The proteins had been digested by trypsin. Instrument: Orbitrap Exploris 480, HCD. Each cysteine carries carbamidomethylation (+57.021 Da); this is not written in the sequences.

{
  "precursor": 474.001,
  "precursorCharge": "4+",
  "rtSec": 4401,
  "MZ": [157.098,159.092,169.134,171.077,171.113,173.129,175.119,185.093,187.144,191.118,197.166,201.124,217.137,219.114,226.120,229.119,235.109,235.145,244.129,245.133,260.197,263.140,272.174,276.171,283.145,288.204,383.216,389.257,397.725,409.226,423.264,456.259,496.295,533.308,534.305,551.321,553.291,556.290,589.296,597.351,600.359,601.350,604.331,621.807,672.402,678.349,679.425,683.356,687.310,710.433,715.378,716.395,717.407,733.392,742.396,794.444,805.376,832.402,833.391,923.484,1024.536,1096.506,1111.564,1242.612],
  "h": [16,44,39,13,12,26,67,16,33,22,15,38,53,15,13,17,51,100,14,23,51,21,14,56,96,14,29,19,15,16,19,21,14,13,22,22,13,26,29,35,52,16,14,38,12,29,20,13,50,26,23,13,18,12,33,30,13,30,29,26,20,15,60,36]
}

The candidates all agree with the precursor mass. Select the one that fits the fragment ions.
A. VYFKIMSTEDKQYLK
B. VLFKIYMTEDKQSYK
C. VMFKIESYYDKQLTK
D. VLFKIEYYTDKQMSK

Answer A: VYFKIMSTEDKQYLK.

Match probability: 99%
Fragment assignments:
mz,ion
260.197,y2
423.264,y3
551.321,y4
679.425,y5
794.444,y6
397.725,y6^2
923.484,y7
1024.536,y8
1111.564,y9
556.290,y9^2
1242.612,y10
621.807,y10^2
678.349,y11^2
742.396,y12^2
263.140,b2
533.308,y4-18
733.392,y12-18^2
245.133,b2-18
235.145,a2
389.257,int. FKI